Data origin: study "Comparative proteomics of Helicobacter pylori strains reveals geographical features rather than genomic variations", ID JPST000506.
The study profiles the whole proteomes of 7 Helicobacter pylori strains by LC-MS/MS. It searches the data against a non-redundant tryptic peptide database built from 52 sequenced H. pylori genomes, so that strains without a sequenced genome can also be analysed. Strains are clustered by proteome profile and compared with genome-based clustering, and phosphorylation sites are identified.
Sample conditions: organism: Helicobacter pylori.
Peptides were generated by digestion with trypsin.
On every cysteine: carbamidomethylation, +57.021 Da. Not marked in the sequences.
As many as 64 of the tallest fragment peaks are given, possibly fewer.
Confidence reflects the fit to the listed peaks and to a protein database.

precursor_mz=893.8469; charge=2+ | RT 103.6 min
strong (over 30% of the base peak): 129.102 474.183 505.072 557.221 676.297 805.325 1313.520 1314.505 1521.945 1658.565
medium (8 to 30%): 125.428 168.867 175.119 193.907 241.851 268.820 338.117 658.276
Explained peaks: y10 (1313.520), y13 (1658.565), b4 (474.183), y6 (805.325), y5 (676.297), y5-H2O (658.276), y1 (175.119)
ID: KDDDSEEYEENEER (90%)
Elemental formula: C70H103N19O36; Theoretical neutral mass: 1785.6813 Da; Precursor mass error: -1.2 ppm; Cleavages seen: 5 of 13; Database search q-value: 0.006; Measured neutral mass: 1785.679 Da; Order taken from the database: S5-Y8, E10-E13